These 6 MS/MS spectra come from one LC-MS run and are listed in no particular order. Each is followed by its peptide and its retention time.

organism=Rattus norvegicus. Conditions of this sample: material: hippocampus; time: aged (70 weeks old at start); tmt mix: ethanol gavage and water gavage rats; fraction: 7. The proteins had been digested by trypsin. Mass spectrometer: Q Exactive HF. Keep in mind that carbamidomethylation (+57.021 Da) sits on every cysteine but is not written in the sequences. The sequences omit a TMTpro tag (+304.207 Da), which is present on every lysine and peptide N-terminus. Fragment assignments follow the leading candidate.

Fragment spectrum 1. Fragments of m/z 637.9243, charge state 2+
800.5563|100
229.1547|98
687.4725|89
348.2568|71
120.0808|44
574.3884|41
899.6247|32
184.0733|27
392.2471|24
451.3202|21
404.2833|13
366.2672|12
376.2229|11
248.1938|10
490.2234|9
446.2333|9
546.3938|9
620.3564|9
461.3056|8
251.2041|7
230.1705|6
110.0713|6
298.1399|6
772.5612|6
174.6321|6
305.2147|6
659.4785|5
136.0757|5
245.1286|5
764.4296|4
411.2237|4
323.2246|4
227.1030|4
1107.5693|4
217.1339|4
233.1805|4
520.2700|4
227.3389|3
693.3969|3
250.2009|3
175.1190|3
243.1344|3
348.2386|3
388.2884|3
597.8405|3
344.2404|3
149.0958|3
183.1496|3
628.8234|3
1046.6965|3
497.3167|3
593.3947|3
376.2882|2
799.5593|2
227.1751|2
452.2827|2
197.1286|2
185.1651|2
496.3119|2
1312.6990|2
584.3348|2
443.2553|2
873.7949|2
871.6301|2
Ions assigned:
- immonium F, 120.0808
- int FP-CO, 217.1339
- int LL, 227.1751
- y2, 229.1547
- int FP, 245.1286
- tag ion, 305.2147
- y3, 376.2229
- a1, 376.2882
- b1, 404.2833
- b2, 461.3056
- a3, 546.3938
- b3, 574.3884
- a4, 659.4785
- b4, 687.4725
- a5, 772.5612
- b5, 800.5563
- a6, 871.6301
- b6, 899.6247
- b7, 1046.6965
ID: VGLLLVFPL
Confidence in the match: 99%
RT (min): 108.9

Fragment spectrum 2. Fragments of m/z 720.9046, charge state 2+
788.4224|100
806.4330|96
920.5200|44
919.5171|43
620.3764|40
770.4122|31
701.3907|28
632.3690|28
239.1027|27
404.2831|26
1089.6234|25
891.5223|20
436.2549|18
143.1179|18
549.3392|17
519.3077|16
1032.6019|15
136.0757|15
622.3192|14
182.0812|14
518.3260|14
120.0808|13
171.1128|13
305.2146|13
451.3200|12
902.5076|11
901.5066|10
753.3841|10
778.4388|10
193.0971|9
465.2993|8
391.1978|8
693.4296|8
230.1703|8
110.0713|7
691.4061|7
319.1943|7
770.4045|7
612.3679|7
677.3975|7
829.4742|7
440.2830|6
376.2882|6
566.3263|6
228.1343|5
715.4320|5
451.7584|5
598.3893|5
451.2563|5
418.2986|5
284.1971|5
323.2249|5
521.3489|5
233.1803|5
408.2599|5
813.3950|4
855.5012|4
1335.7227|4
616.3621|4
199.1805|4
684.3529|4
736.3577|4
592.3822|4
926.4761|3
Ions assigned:
- immonium Y, 136.0757
- int IG-CO, 143.1179
- int IG, 171.1128
- y1, 182.0812
- int GLG, 228.1343
- y2, 239.1027
- int LIG, 284.1971
- tag ion, 305.2146
- a1, 376.2882
- y4-H2O, 391.1978
- b1, 404.2831
- b2, 518.3260
- b3, 632.3690
- b4-H2O, 701.3907
- a5, 778.4388
- b5-H2O, 788.4224
- b5, 806.4330
- a6, 891.5223
- b6-H2O, 901.5066
- b6-H2O isotope, 902.5076
- b6, 919.5171
- b6 isotope, 920.5200
- b7, 1032.6019
- b8, 1089.6234
ID: VNNSSLIGLGY
Confidence in the match: 99%
RT (min): 87.7

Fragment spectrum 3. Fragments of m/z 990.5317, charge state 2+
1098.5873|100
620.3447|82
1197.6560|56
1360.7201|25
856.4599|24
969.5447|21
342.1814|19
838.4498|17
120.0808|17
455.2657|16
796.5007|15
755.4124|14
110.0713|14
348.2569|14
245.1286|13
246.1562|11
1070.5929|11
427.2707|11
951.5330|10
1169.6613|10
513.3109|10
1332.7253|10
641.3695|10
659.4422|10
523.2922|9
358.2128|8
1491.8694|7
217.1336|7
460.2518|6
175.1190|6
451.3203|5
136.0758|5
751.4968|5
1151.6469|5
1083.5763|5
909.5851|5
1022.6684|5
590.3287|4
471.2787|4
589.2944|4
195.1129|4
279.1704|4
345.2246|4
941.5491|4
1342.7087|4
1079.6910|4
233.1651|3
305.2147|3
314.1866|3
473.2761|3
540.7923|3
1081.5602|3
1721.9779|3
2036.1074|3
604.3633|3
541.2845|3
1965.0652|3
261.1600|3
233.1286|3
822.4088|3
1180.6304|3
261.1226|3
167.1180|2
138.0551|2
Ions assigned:
- immonium H, 110.0713
- immonium F, 120.0808
- immonium Y, 136.0758
- int PP-CO, 167.1180
- int PP, 195.1129
- int PF-CO, 217.1336
- int YP-CO, 233.1286
- int PF, 245.1286
- int YP, 261.1226
- y2-H2O, 261.1600
- y2, 279.1704
- tag ion, 305.2147
- int PPF, 342.1814
- a1, 348.2569
- int PFL, 358.2128
- int PPFL, 455.2657
- b2, 513.3109
- y4, 523.2922
- b7-H2O++, 540.7923
- b7-NH3++, 541.2845
- b8-H2O++, 590.3287
- y5, 620.3447
- b3, 641.3695
- b4, 755.4124
- b5-H2O, 838.4498
- b5, 856.4599
- a6, 941.5491
- b6-H2O, 951.5330
- b6, 969.5447
- a7, 1070.5929
- b7-NH3, 1081.5602
- b7, 1098.5873
- a8, 1169.6613
- b8-NH3, 1180.6304
- b8, 1197.6560
- a9, 1332.7253
- b9-H2O, 1342.7087
- b9, 1360.7201
ID: AHQNTLEVYPPFLF
Confidence in the match: 99%
RT (min): 96.3

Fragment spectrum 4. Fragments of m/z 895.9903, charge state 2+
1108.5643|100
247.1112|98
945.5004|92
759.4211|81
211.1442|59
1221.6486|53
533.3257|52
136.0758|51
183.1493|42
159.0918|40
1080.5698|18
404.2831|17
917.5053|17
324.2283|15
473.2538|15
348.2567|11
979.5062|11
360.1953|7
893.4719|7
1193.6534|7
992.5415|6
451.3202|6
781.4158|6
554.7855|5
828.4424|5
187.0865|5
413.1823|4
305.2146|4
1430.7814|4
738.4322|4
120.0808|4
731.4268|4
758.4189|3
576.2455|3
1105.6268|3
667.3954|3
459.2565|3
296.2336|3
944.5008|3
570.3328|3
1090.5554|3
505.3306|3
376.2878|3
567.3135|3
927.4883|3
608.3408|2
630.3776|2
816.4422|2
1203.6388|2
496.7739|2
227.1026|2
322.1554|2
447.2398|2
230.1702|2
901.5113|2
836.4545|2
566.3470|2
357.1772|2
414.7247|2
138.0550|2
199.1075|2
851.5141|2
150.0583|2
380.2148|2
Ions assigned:
- immonium Y, 136.0758
- y1, 150.0583
- immonium W, 159.0918
- int IP-CO, 183.1493
- int EP-CO, 199.1075
- int IP, 211.1442
- int EP, 227.1026
- y2, 247.1112
- tag ion, 305.2146
- int IPI, 324.2283
- y3, 360.1953
- a1, 376.2878
- b1, 404.2831
- int PEW, 413.1823
- a2, 505.3306
- b2, 533.3257
- y5, 570.3328
- int PEWY, 576.2455
- b3, 630.3776
- a4, 731.4268
- b4, 759.4211
- a5, 917.5053
- b5-H2O, 927.4883
- b5, 945.5004
- a6, 1080.5698
- b6-H2O, 1090.5554
- b6, 1108.5643
- a7, 1193.6534
- b7-H2O, 1203.6388
- b7, 1221.6486
ID: VEPEWYIPIIPM
Confidence in the match: 99%
RT (min): 107.9

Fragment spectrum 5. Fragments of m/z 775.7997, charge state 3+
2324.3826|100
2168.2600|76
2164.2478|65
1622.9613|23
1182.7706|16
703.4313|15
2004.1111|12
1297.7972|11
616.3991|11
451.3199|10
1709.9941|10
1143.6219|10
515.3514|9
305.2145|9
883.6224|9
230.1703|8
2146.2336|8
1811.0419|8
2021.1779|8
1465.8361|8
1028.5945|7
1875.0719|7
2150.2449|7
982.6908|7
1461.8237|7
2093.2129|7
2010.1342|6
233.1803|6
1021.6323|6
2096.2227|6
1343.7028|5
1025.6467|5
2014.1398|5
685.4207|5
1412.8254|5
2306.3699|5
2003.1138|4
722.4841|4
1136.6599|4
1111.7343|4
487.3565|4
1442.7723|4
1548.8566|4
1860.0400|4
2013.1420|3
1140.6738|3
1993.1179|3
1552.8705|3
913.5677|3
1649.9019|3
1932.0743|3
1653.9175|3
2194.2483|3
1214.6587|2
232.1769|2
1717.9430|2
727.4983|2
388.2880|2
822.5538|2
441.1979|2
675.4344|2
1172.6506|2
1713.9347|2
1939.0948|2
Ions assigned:
- tag ion, 305.2145
- int PLDD, 441.1979
- y1, 451.3199
- a2, 487.3565
- b2, 515.3514
- b3, 616.3991
- a4, 675.4344
- b4-H2O, 685.4207
- b4, 703.4313
- y2, 883.6224
- b6, 913.5677
- y3, 982.6908
- b7, 1028.5945
- y4, 1111.7343
- b8, 1143.6219
- y5, 1182.7706
- b9, 1214.6587
- y6, 1297.7972
- b10, 1343.7028
- y7, 1412.8254
- b11, 1442.7723
- y9, 1622.9613
- y10, 1709.9941
- y11, 1811.0419
- b12, 1875.0719
ID: PLTSPLDDAEVKK
Confidence in the match: 99%
RT (min): 64.0

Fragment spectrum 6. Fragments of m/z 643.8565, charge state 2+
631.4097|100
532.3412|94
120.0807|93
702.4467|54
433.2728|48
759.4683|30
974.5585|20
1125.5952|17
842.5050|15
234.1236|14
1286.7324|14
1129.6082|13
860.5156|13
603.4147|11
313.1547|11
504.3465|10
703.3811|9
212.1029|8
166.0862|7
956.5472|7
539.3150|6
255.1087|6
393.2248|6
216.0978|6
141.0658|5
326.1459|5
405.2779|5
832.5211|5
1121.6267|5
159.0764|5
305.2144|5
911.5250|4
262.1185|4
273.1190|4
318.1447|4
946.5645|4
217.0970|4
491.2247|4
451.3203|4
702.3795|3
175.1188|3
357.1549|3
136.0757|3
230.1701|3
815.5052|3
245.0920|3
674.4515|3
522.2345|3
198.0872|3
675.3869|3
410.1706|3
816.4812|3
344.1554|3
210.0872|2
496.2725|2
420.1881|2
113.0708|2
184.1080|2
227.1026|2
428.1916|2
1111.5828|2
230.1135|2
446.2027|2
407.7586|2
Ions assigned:
- immonium F, 120.0807
- int GT-H2O, 141.0658
- int GT, 159.0764
- y1, 166.0862
- int TN-H2O, 198.0872
- int AGT-H2O, 212.1029
- int TN, 216.0978
- int AGT, 230.1135
- int NF-CO, 234.1236
- int GTN-H2O, 255.1087
- int NF, 262.1185
- int GTN, 273.1190
- tag ion, 305.2144
- y2, 313.1547
- int AGTN, 344.1554
- a1, 405.2779
- y3-NH3, 410.1706
- int GTNF, 420.1881
- b1, 433.2728
- a2, 504.3465
- b2, 532.3412
- a3, 603.4147
- b3, 631.4097
- a4, 674.4515
- b4, 702.4467
- b5, 759.4683
- a6, 832.5211
- b6-H2O, 842.5050
- b6, 860.5156
- a7, 946.5645
- b7-H2O, 956.5472
- b7, 974.5585
- b8, 1121.6267
ID: QVVAGTNFF
Confidence in the match: 99%
RT (min): 87.0